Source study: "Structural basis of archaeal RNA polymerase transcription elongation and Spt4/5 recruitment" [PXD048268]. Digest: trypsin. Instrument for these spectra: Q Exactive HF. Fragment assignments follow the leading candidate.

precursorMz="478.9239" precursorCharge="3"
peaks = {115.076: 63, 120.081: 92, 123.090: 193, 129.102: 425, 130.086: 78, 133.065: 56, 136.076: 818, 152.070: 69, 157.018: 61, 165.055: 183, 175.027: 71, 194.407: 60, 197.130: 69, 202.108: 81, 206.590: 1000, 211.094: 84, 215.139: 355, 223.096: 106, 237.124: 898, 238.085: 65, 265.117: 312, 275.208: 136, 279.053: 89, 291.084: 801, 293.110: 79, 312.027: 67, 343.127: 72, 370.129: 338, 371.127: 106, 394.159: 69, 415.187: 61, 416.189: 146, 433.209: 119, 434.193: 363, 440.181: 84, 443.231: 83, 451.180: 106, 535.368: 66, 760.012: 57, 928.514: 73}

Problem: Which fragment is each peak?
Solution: 120.08 (Imm-F); 129.10 (y1-H2O); 130.09 (y1-NH3); 136.08 (Imm-Y); 237.12 (a2); 265.12 (b2); 275.21 (y2); 394.16 (b3); 440.18 (internal YEF); 535.37 (y4); 928.51 (y7)

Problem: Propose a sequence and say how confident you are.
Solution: TYELTYEFLKK
Reliability: confident, 99%
Also possible: none found

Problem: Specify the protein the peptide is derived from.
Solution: Oxidative cyclase (PF0041, Q8U4N9), residues 394 to 404.

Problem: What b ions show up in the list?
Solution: b2 and b3.